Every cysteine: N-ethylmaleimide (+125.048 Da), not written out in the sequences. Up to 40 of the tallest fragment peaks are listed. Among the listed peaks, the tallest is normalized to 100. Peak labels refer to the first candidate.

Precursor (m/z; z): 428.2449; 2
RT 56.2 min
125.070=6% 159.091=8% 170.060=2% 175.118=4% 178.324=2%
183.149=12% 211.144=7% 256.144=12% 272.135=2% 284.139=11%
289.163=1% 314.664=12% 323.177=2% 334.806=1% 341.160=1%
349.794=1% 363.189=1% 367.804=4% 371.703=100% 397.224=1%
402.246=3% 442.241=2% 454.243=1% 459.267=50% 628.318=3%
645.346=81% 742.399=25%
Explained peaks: 175.118: y1 +R; 289.163: y2 +N; 402.246: y3 +L; 459.267: y4 +G; 645.346: y5 +W; 323.177: y5^2; 742.399: y6 +P; 371.703: y6^2; 211.144: b2 +LP; 397.224: b3 +W; 454.243: b4 +G; 272.135: y2-NH3; 442.241: y4-NH3; 628.318: y5-NH3; 314.664: y5-NH3^2; 363.189: y6-NH3^2; 183.149: a2; 256.144: int(PW-CO); 284.139: int(PW); 341.160: int(PWG); 159.091: immonium W
Candidate: LPWGLNR
Assignment confidence: 0.99
Elemental formula: C40H62N12O9; Monoisotopic mass: 854.4763 Da; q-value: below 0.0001; Species: Rhodotorula toruloides; Order taken from the database: none

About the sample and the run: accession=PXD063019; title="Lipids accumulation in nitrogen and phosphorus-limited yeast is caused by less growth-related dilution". Organisms in this study: Yarrowia lipolytica and Rhodotorula toruloides. The sample: strain: IFO0880; material: cells; method: label-free data-dependent acquisition, Orbitrap Fusion Lumos. Proteins were proteolysed with trypsin. Fragmentation by HCD.